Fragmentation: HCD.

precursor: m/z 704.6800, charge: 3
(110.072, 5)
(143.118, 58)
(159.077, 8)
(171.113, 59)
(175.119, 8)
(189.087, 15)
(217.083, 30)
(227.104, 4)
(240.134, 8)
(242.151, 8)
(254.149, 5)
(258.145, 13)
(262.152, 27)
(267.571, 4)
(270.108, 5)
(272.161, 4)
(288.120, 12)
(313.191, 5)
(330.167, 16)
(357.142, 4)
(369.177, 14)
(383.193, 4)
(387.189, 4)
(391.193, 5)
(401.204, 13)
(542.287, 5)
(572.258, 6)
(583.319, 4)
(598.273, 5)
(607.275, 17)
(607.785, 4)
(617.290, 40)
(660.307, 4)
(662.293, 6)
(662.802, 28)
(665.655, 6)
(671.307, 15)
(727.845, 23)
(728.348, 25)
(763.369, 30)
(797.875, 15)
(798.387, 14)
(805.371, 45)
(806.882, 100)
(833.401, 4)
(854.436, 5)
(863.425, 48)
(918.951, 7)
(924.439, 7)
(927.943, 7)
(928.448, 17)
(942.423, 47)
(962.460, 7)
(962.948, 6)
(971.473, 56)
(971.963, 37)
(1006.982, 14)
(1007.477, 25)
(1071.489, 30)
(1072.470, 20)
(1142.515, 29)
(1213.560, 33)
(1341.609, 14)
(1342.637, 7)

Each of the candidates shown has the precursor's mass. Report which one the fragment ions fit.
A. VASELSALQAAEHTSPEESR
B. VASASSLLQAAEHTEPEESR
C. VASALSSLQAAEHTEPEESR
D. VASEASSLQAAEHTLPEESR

A fits best.

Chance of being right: 0.99
Peak labels:
175.119  y1
262.152  y2
391.193  y3
617.290  y5
805.371  y7
942.423  y8
1142.515  y10
1213.560  y11
607.275  y11^2
1341.609  y12
671.307  y12^2
727.845  y13^2
763.369  y14^2
806.882  y15^2
863.425  y16^2
927.943  y17^2
971.473  y18^2
1006.982  y19^2
171.113  b2
258.145  b3
387.189  b4
598.273  y11-18^2
662.802  y12-17^2
797.875  y15-18^2
918.951  y17-18^2
962.460  y18-18^2
962.948  y18-17^2
240.134  b3-18
369.177  b4-18
143.118  a2
159.077  int AS
189.087  int TS
217.083  int SE
227.104  int PE
242.151  int LQ
254.149  int LSA-18
270.108  int ASE-18
272.161  int LSA
288.120  int ASE
313.191  int ALQ
330.167  int SEL
401.204  int ASEL
110.072  imm(H)
728.348  y13^2 isotope
1007.477  y19^2 isotope